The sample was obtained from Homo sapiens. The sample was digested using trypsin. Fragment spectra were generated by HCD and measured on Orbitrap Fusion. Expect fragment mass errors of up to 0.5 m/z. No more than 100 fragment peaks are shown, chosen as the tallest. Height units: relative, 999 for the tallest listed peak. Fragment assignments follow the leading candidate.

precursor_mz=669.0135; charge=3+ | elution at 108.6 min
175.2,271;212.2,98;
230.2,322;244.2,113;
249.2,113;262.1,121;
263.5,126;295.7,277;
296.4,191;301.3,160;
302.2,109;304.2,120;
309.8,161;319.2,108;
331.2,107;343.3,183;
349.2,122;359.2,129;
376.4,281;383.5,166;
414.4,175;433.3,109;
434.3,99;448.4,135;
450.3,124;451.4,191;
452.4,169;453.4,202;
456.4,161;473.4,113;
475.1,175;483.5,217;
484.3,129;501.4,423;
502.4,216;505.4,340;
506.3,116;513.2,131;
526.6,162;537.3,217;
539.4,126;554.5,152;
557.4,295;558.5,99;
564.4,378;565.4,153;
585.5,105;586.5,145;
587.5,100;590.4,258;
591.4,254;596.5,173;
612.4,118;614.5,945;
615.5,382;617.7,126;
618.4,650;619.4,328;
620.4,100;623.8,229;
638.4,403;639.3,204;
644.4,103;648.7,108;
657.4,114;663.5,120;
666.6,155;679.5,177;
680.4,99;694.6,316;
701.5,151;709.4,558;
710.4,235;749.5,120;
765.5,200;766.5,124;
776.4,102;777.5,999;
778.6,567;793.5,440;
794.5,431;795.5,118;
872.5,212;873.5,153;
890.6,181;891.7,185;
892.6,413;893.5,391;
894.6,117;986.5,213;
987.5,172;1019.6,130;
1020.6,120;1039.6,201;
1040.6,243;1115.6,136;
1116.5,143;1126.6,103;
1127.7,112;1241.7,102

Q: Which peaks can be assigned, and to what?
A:
mz,ion
175.2,y1 +R
262.1,y2 +S
319.2,y3 +G
450.3,y4 +M
537.3,y5 +S
638.4,y6 +T
709.4,y7 +A
872.5,y8 +Y
986.5,y9 +N
1115.6,y10 +E
301.3,b1 +(tmt)-A
414.4,b2 +L
501.4,b3 +S
614.5,b4 +I
777.5,b5 +Y
890.6,b6 +L
1019.6,b7 +E
244.2,y2-18
433.3,y4-17
596.5,b4-18
473.4,a3
586.5,a4
615.5,b4 M+1
639.3,y6 M+1
710.4,y7 M+1
873.5,y8 M+1

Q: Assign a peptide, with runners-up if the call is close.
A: (tmt)-ALSIYLENYATSMGSR (high, 99%)

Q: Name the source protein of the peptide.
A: T-complex protein 1 subunit alpha (TCP1, P17987), residues 418 to 433.

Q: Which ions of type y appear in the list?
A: y1, y2, y3, y4, y5, y6, y7, y8, y9 and y10.

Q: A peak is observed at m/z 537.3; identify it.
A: The ion y5 accounts for m/z 537.3: the last 5 residues (SMGSR), charge 1+.